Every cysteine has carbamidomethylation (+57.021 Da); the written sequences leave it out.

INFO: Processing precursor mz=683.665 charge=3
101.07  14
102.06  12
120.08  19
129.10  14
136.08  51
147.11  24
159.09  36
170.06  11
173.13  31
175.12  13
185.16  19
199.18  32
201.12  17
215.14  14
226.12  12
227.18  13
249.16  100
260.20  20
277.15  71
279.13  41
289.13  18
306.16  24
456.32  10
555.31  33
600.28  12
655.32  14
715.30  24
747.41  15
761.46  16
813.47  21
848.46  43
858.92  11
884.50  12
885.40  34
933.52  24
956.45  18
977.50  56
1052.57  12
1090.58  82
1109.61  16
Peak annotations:
mz,ion
175.12,y_1
600.28,y_4
715.30,y_5
885.40,y_7
956.45,y_8
227.18,b_2
199.18,a_2
102.06,E immonium
120.08,F immonium
136.08,Y immonium
Peptide call: IIPDGTGPVNEAGLDFYDR (highly likely, 90%)
Mods: none
Theoretical neutral mass: 2047.9851 Da
Share of listed intensity explained: 22%
Bonds covered: 6 of 18
Observed mass: 2047.973 Da

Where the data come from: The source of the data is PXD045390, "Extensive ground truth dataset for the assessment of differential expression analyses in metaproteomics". Peptides were generated by digestion with trypsin. Instrument: Orbitrap Exploris 480 (fragmentation by HCD).